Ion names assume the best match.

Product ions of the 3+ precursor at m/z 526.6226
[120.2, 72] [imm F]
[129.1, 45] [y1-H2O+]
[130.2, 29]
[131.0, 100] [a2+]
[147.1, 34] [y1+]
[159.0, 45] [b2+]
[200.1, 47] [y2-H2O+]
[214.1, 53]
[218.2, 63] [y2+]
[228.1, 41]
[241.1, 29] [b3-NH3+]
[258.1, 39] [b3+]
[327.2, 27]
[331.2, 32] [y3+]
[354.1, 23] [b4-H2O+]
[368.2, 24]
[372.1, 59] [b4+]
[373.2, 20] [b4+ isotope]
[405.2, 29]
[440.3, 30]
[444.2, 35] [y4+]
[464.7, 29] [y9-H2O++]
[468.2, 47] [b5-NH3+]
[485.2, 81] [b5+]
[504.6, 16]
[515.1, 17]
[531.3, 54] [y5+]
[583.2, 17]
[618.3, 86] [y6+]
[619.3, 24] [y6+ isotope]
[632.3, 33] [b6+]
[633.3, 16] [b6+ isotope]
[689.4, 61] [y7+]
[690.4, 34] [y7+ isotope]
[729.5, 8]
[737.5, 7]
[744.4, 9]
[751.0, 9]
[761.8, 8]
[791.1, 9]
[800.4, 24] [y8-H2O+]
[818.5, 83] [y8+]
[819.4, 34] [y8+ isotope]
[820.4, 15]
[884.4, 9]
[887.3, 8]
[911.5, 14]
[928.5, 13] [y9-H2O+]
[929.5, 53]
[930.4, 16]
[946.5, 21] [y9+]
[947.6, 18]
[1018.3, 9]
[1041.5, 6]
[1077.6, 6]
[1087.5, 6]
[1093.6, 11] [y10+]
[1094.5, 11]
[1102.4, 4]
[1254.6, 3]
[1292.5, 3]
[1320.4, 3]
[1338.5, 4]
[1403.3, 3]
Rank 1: SAVNLFQEASSLLAK (0.99)
Modifications: none; Formula: C70H116N18O23; Intensity explained: 71%; Cleavages seen: 13 of 14; Precursor neutral mass: 1576.846 Da; Residues the ladder does not order: S1-A2

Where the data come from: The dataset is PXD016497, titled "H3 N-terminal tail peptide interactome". The sample analysed here came from Xenopus laevis. Experimental condition: material: egg extract; extract: biotinylated H3.3 N-terminal tail peptide pull-down, streptavidin beads. Protease: trypsin. The instrument was Orbitrap Fusion, and the fragmentation method was HCD. Fragments were measured at unit resolution, so match them within 0.5 m/z.